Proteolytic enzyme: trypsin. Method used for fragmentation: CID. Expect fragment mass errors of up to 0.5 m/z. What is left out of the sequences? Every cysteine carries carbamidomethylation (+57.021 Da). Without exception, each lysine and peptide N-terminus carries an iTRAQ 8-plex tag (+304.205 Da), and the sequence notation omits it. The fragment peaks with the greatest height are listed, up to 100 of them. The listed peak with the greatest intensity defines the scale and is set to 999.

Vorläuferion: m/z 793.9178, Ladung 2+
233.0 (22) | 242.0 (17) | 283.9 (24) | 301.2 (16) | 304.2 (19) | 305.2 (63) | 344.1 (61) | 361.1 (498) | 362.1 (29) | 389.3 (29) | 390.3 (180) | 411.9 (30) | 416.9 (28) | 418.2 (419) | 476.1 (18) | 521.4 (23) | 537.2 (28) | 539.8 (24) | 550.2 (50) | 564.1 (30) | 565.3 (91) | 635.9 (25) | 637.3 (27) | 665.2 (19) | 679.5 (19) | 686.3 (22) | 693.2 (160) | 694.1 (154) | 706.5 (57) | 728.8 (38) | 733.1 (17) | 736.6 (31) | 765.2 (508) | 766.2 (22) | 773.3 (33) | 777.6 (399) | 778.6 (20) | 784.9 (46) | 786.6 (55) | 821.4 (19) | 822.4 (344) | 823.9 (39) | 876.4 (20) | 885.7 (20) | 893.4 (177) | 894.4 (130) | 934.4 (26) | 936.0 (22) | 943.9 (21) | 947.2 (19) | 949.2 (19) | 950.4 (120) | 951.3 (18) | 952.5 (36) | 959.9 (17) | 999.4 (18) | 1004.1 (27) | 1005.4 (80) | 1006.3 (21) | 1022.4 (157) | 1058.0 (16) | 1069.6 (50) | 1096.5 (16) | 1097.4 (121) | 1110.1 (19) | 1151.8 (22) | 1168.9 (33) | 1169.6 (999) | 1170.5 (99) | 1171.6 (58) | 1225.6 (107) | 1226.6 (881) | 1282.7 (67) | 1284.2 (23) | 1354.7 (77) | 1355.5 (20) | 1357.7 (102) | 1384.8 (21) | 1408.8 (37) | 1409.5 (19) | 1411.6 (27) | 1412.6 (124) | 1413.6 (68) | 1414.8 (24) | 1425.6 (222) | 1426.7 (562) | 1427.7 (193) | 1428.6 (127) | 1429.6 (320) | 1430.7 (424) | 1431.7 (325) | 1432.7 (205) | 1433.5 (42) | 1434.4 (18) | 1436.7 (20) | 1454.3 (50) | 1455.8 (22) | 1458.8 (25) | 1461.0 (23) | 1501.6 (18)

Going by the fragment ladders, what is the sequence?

The 2+ precursor at m/z 793.9178 corresponds to a neutral mass of 1585.821 Da.

With water plus a proton (19.018) as the starting point, the y ladder from the C-terminus reads:
y2 361.1: +342.1 = tentatively R + W, order unknown
y4 637.3: +276.2 = tentatively E + F, or E + M(+15.99), or L/I + Y, order unknown
y(n) 765.2: +127.9 = tentatively Q, or A + G, order unknown
y(n) 1022.4: +257.2 = tentatively A + W, or C(+57.02) + P, or E + Q, or R + T, order unknown
y(n) 1169.6: +147.2 = F
MH+ - last y ion: 417.2 = L/I with the terminal +304.21

b ions in order from the N-terminus, measured from a proton (1.007):
b1 418.2: +417.2 = L/I with the terminal +304.21
b2 565.3: +147.1 = F
b3 693.2: +127.9 = Q
b4 822.4: +129.2 = E
b5 893.4: +71.0 = A
b6 950.4: +57.0 = G
b7 1097.4: +147.0 = F
b8 1226.6: +129.2 = E
b9 1412.6: +186.0 = W
From the final b ion to the full peptide (MH+, water subtracted): 156.2 = R

The matching sequence is IFQEAGFEWR, which has a calculated mass of 1585.820 Da. Caveat: nothing in these steps tells L from I.

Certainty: almost certain, 99%
Explained peaks:
mz,ion
344.1,y2-NH3
361.1,y2
362.1,y2 M+1
390.3,a1
418.2,b1
565.3,b2
637.3,y4
693.2,b3
765.2,y6
766.2,y6 M+1
784.9,precursor-H2O++
822.4,b4
893.4,b5
950.4,b6
951.3,b6 M+1
1005.4,y8-NH3
1006.3,y8-NH3 M+1
1022.4,y8
1069.6,a7
1097.4,b7
1169.6,y9
1170.5,y9 M+1
1226.6,b8
1412.6,b9
1413.6,b9 M+1